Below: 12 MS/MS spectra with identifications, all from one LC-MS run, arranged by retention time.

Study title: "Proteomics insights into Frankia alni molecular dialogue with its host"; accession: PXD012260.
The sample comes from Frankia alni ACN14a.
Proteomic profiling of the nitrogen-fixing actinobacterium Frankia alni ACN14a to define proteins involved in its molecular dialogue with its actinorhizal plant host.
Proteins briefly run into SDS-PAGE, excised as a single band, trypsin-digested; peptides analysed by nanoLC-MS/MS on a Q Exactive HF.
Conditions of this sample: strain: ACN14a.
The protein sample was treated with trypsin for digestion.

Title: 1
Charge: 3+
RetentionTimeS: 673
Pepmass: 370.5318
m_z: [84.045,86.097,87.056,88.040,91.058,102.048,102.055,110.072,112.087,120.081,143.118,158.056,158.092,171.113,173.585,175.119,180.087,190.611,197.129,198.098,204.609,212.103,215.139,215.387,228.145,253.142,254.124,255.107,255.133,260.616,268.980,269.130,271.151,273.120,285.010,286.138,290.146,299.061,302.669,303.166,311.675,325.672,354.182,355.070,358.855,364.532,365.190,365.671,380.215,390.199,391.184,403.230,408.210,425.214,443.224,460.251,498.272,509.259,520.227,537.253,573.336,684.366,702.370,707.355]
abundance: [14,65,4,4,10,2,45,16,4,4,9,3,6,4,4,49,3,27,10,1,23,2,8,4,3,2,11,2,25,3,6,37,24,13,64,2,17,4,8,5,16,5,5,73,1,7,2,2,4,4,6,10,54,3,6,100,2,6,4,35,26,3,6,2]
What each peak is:
immonium E-H2O: 84.045
immonium L/I: 86.097
a_1: 87.056
immonium D: 88.040
immonium E: 102.055
immonium H: 110.072
immonium R-NH3: 112.087
internal IG-CO: 143.118
y_1-NH3: 158.092
internal IG: 171.113
y_1: 175.119
b_3²⁺: 204.609
b_2-H2O: 253.142
b_2-NH3: 254.124
b_4-NH3²⁺: 260.616
b_4²⁺: 269.130
b_2: 271.151
y_2-NH3: 273.120
internal GID: 286.138
y_2: 290.146
b_5²⁺: 325.672
b_6²⁺: 354.182
parent-H2O³⁺: 364.532
a_3: 380.215
b_3-H2O: 390.199
b_3-NH3: 391.184
y_3: 403.230
b_3: 408.210
y_4-NH3: 443.224
y_4: 460.251
y_8²⁺: 498.272
a_4: 509.259
b_4-NH3: 520.227
b_4: 537.253
y_5: 573.336
y_6-H2O: 684.366
b_6: 707.355
Call: NRHEIGIDR (99%)
Precursor neutral mass: 1108.574 Da
Stretches of unproven order: none

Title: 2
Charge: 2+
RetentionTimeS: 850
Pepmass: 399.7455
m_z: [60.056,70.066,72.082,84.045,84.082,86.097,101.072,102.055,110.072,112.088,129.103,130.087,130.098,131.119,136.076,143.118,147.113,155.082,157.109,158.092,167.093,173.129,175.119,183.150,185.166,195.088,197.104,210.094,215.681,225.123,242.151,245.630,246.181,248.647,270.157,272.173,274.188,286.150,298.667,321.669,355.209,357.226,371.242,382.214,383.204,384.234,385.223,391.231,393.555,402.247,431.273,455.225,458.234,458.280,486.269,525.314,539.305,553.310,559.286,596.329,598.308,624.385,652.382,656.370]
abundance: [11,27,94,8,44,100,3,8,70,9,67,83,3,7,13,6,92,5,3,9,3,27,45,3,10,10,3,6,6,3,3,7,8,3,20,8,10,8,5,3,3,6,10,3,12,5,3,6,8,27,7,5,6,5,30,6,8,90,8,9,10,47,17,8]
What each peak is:
immonium P: 70.066
immonium V: 72.082
immonium E-H2O: 84.045
immonium K-NH3: 84.082
immonium L/I: 86.097
immonium E: 102.055
immonium R-NH3: 112.088
y_1-H2O: 129.103
y_1-NH3: 130.087
y_1: 147.113
internal PG: 155.082
y_2: 246.181
b_4²⁺: 248.647
b_2: 286.150
a_3: 371.242
b_3-NH3: 382.214
parent-NH3²⁺: 391.231
a_5: 525.314
b_5: 553.310
a_6: 624.385
b_6: 652.382
Call: RELPGVK (90%)
Precursor neutral mass: 797.476 Da
Stretches of unproven order: R1-E2, L3-P4
Likely also present: RLSELGHQVR/3 at m/z 398.89, with y_1 175.119, y_2 274.188, b_3 357.226, y_3 402.247, b_4 486.269, y_4 539.305, y_5 596.329, b_6 656.370

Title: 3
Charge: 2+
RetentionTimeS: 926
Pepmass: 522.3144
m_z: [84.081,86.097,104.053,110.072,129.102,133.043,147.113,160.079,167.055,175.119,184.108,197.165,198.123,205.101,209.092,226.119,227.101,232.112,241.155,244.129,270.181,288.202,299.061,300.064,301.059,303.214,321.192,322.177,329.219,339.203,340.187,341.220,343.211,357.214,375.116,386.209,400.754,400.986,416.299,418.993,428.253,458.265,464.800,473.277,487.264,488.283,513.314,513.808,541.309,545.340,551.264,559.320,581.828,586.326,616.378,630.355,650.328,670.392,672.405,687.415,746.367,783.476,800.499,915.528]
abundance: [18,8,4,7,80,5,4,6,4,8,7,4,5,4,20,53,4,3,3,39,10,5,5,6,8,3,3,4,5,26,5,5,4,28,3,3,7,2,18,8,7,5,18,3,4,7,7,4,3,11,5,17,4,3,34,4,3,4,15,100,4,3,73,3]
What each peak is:
immonium K-NH3: 84.081
immonium L/I: 86.097
y_1-H2O: 129.102
y_1: 147.113
b_2-H2O: 226.119
b_2-NH3: 227.101
b_2: 244.129
y_2: 303.214
a_3: 329.219
b_3-H2O: 339.203
b_3-NH3: 340.187
b_3: 357.214
y_7²⁺: 400.754
y_3: 416.299
b_4: 428.253
y_8²⁺: 464.800
parent-H2O²⁺: 513.314
y_4: 545.340
y_5: 616.378
y_6-NH3: 670.392
y_6: 687.415
y_7-NH3: 783.476
y_7: 800.499
Call: DKLAAELRK (99%)
Precursor neutral mass: 1042.614 Da
Stretches of unproven order: none

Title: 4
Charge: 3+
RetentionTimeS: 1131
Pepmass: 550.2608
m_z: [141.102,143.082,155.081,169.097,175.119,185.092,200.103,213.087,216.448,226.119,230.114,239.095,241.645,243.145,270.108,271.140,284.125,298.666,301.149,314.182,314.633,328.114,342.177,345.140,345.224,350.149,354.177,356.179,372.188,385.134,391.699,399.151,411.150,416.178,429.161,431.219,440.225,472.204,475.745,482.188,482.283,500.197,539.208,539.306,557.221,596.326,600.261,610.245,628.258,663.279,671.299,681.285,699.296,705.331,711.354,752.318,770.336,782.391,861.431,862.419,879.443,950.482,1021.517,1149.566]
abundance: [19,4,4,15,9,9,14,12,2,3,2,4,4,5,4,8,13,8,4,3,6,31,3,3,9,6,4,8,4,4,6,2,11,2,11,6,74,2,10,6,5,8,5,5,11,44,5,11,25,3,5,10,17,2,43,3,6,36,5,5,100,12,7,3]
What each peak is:
internal AP-CO: 141.102
internal AA: 143.082
internal AP: 169.097
y_1: 175.119
a_2: 185.092
internal AGA: 200.103
b_2: 213.087
internal TAG: 230.114
y_4²⁺: 241.645
internal AGAA: 271.140
internal PAD: 284.125
y_6²⁺: 298.666
internal TAGA: 301.149
b_3: 328.114
internal DTAG: 345.140
y_3: 345.224
y_7²⁺: 356.179
y_8²⁺: 391.699
b_4-H2O: 411.150
b_4: 429.161
y_9-H2O²⁺: 431.219
y_9²⁺: 440.225
a_5: 472.204
y_10²⁺: 475.745
b_5-H2O: 482.188
y_4: 482.283
b_5: 500.197
b_6-H2O: 539.208
y_5: 539.306
b_6: 557.221
y_6: 596.326
a_7: 600.261
b_7-H2O: 610.245
b_7: 628.258
a_8: 671.299
b_16²⁺: 681.285
b_8: 699.296
y_7: 711.354
b_9-H2O: 752.318
b_9: 770.336
y_8: 782.391
y_9-H2O: 861.431
y_9-NH3: 862.419
y_9: 879.443
y_10: 950.482
y_11: 1021.517
y_13: 1149.566
Call: PDDTAGAAAPADGGHGLR (99%)
Precursor neutral mass: 1647.761 Da
Stretches of unproven order: P1-D2

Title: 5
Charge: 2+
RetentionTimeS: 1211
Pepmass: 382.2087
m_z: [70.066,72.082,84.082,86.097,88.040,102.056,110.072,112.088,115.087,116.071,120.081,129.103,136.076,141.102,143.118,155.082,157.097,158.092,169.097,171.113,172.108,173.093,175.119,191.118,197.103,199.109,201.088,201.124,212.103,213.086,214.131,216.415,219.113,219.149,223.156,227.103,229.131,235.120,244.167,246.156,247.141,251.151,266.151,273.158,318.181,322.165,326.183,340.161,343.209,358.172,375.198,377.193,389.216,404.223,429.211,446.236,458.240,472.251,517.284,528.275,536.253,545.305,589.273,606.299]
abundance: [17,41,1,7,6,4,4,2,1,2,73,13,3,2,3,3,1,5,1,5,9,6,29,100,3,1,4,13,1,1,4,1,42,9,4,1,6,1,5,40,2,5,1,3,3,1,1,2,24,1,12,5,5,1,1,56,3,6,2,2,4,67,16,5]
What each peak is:
immonium V: 72.082
immonium E: 102.056
immonium R-NH3: 112.088
immonium F: 120.081
internal VA-CO: 143.118
y_1-NH3: 158.092
internal VA: 171.113
internal AE-CO: 173.093
y_1: 175.119
a_2: 191.118
internal AE: 201.088
b_2: 219.113
y_2-NH3: 229.131
y_2: 246.156
y_5²⁺: 273.158
b_3: 318.181
y_3-NH3: 358.172
y_3: 375.198
b_4: 389.216
y_4-NH3: 429.211
y_4: 446.236
y_5-NH3: 528.275
y_5: 545.305
Call: AFVAEAR (99%)
Precursor neutral mass: 762.403 Da
Stretches of unproven order: A1-F2

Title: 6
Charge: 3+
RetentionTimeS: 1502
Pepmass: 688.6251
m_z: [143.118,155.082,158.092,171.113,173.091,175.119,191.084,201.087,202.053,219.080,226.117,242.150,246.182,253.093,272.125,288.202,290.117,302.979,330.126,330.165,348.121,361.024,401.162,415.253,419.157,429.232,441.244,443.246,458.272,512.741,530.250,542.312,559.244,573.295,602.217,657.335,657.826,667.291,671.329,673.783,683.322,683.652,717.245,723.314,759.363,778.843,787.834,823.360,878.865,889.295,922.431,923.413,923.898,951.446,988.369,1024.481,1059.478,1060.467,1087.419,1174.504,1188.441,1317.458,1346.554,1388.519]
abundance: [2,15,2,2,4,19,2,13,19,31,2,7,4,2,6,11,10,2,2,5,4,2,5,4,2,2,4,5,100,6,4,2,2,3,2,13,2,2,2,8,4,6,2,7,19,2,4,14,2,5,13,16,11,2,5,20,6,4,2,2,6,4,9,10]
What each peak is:
b_2-CH4SO: 155.082
y_1-NH3: 158.092
internal AE-CO: 173.091
y_1: 175.119
a_2: 191.084
internal AE: 201.087
b_2: 219.080
b_3-CH4SO: 226.117
internal DH: 253.093
internal AEA: 272.125
b_3: 290.117
internal M(ox)AE: 348.121
b_4: 419.157
y_4-NH3: 441.244
y_4: 458.272
y_9²⁺: 530.250
y_5: 573.295
parent-CH4SO³⁺: 667.291
y_12²⁺: 673.783
y_13²⁺: 723.314
y_7: 759.363
y_14-H2O²⁺: 778.843
y_14²⁺: 787.834
y_15²⁺: 823.360
y_16-H2O²⁺: 878.865
y_8: 922.431
y_17²⁺: 923.413
y_9: 1059.478
y_10: 1174.504
y_12: 1346.554
Call: AM(ox)AEAEVGDDHYGEDPSVR (99%)
Precursor neutral mass: 2062.853 Da
Stretches of unproven order: A1-M2, G8-D9, G13-E14, P16-V18

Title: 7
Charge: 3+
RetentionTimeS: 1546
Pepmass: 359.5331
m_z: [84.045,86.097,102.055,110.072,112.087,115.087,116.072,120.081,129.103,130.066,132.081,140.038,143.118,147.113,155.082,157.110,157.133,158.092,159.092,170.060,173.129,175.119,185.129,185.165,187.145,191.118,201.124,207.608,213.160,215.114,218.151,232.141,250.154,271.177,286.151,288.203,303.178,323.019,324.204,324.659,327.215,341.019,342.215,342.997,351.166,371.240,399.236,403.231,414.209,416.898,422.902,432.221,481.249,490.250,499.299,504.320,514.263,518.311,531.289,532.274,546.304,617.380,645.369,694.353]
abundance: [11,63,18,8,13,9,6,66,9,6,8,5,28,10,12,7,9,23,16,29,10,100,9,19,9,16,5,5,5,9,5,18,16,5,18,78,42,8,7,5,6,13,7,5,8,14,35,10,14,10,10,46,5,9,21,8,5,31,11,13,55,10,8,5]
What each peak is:
immonium E-H2O: 84.045
immonium L/I: 86.097
immonium E: 102.055
immonium R-NH3: 112.087
immonium F: 120.081
y_1-H2O: 157.110
y_1-NH3: 158.092
y_1: 175.119
b_3-H2O²⁺: 191.118
y_4-H2O²⁺: 207.608
y_2-NH3: 215.114
y_2: 232.141
b_2: 286.151
y_3: 303.178
a_3: 371.240
b_3: 399.236
y_4-H2O: 414.209
y_4: 432.221
y_5-NH3: 514.263
a_4: 518.311
y_5: 531.289
b_4: 546.304
a_5: 617.380
b_5: 645.369
Call: RELFVEAGR (99%)
Precursor neutral mass: 1075.577 Da
Stretches of unproven order: R1-E2

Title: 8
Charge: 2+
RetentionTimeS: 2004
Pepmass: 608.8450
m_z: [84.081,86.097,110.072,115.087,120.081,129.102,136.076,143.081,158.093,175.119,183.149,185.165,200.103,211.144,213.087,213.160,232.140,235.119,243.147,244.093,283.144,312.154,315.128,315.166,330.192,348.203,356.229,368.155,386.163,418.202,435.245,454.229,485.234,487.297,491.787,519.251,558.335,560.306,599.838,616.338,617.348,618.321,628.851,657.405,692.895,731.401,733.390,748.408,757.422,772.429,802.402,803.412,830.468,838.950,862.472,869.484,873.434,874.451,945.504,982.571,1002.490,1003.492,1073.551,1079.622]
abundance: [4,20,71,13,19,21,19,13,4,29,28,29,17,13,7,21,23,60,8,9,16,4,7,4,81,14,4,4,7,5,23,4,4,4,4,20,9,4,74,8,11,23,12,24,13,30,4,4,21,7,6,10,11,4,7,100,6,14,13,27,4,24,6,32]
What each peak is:
immonium L/I: 86.097
immonium H: 110.072
internal AA-CO: 115.087
internal AA: 143.081
y_1-NH3: 158.093
y_1: 175.119
internal PL-CO: 183.149
internal PL: 211.144
internal PD: 213.087
b_2: 235.119
internal PDV: 312.154
b_3-H2O: 330.192
b_3: 348.203
y_8²⁺: 435.245
internal PDVAA: 454.229
y_4: 487.297
y_9²⁺: 491.787
y_5: 558.335
parent-H2O²⁺: 599.838
y_6: 657.405
y_7: 772.429
y_8: 869.484
y_9: 982.571
y_10: 1079.622
Call: HPLPDVAALQR (99%)
Precursor neutral mass: 1215.675 Da
Stretches of unproven order: A8-Q10

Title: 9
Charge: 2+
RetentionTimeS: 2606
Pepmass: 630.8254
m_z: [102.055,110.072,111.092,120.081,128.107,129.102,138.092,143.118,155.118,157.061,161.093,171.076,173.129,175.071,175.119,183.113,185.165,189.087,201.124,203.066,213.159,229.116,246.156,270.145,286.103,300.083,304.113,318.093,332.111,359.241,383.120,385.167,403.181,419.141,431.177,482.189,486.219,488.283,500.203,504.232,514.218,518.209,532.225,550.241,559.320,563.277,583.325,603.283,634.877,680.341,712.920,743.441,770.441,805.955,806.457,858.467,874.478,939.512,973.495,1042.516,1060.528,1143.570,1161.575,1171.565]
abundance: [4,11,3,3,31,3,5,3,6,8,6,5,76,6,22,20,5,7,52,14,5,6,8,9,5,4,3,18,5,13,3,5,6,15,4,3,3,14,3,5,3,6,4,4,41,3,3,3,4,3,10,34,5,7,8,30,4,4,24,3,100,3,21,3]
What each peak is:
immonium E: 102.055
internal TS-CO: 161.093
internal TS-H2O: 171.076
a_2: 173.129
internal SD-CO: 175.071
y_1: 175.119
b_2-H2O: 183.113
internal TS: 189.087
b_2: 201.124
internal SD: 203.066
internal DI: 229.116
y_2: 246.156
b_3-H2O: 270.145
internal TSD-H2O: 286.103
internal SDD-H2O: 300.083
internal TSD: 304.113
internal SDD: 318.093
y_3: 359.241
b_4: 403.181
internal TSDD: 419.141
internal SDDI: 431.177
y_4: 488.283
b_5-H2O: 500.203
b_5: 518.209
y_5: 559.320
y_7: 743.441
y_8: 858.467
y_9: 973.495
y_10-H2O: 1042.516
y_10: 1060.528
y_11-H2O: 1143.570
y_11: 1161.575
Call: VTSDDIAAELAR (99%)
Precursor neutral mass: 1259.636 Da
Stretches of unproven order: I6-A7

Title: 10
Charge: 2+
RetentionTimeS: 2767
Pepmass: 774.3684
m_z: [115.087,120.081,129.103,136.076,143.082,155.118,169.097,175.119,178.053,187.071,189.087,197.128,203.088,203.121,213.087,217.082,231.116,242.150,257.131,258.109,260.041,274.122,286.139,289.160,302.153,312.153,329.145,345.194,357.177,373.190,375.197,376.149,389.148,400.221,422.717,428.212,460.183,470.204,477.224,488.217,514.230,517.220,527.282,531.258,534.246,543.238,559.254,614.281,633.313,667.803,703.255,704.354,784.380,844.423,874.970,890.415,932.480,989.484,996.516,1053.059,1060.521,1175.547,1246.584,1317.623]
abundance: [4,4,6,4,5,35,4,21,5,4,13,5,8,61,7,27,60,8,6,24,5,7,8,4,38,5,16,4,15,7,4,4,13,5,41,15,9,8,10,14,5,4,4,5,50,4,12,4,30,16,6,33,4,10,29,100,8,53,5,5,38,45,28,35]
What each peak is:
internal AA-CO: 115.087
internal AA: 143.082
y_1: 175.119
internal AD: 187.071
a_2: 203.121
b_2: 231.116
internal AAV: 242.150
internal AAD: 258.109
internal MAA: 274.122
internal DAV: 286.139
y_2: 289.160
b_3: 302.153
internal AADA: 329.145
a_4: 345.194
internal ADAV: 357.177
b_4: 373.190
internal MAAD: 389.148
b_5-H2O: 470.204
y_4: 477.224
b_5: 488.217
y_5-NH3: 517.220
a_6: 531.258
y_5: 534.246
b_6: 559.254
y_6: 633.313
y_7: 704.354
y_9: 890.415
y_10: 989.484
y_11: 1060.521
y_12: 1175.547
y_13: 1246.584
y_14: 1317.623
Call: VMAADAVDAAVGGMNR (99%)
Precursor neutral mass: 1546.722 Da
Stretches of unproven order: V1-M2, D8-A9, G13-M14

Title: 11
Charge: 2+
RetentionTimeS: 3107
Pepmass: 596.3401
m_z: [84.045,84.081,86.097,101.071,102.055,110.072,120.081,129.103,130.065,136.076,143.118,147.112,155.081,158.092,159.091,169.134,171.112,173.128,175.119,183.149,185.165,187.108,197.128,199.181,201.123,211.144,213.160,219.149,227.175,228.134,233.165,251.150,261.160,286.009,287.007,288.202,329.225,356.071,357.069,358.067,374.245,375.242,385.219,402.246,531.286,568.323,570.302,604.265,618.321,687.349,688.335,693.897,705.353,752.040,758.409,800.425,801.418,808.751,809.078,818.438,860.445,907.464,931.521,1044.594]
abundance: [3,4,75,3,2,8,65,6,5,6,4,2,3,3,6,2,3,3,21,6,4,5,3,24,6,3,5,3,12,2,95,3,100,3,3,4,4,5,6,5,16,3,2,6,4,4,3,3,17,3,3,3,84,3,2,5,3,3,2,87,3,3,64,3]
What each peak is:
immonium E-H2O: 84.045
immonium L/I: 86.097
immonium E: 102.055
immonium F: 120.081
y_1-NH3: 158.092
internal LS-CO: 173.128
y_1: 175.119
internal LI-CO: 199.181
internal LS: 201.123
internal LI: 227.175
internal NL: 228.134
a_2: 233.165
b_2: 261.160
y_2: 288.202
b_3: 374.245
y_3-NH3: 385.219
y_3: 402.246
y_4: 531.286
y_5: 618.321
y_6-H2O: 687.349
y_6: 705.353
y_7-H2O: 800.425
y_7-NH3: 801.418
y_7: 818.438
y_8: 931.521
Call: FLILSSENLR (99%)
Precursor neutral mass: 1190.666 Da
Stretches of unproven order: F1-L2

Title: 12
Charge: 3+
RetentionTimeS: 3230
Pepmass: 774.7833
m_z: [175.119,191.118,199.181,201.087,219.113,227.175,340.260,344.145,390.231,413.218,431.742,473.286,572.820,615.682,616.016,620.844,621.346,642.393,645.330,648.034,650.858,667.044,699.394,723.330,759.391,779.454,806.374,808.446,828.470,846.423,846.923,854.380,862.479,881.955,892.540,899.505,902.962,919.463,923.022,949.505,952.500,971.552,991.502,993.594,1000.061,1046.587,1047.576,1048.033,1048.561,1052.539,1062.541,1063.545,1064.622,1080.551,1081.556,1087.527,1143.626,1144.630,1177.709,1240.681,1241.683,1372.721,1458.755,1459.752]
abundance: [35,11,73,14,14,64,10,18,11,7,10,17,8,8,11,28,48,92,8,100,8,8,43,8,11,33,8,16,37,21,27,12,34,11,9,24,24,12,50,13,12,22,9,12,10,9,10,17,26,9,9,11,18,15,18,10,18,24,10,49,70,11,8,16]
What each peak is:
y_1: 175.119
a_2: 199.181
b_2: 227.175
y_7²⁺: 390.231
y_6: 642.393
y_20³⁺: 667.044
y_21³⁺: 699.394
y_7: 779.454
y_8: 892.540
y_18²⁺: 923.022
y_19²⁺: 971.552
y_9: 993.594
y_20²⁺: 1000.061
y_10: 1064.622
y_11: 1177.709
b_13-NH3: 1241.683
Call: LLPGPPGSNAQLLATLHPSAVLR (99%)
Precursor neutral mass: 2321.328 Da
Stretches of unproven order: P6-L12, P18-L22
Likely also present: ILLAGDAAHSMPPFAGQGLGAGLR/3 at m/z 774.08, with b_3 340.260, y_5 473.286, y_9 828.470, b_9 862.479, y_10 899.505, b_11 1080.551, y_12 1143.626, y_13 1240.681, y_15 1458.755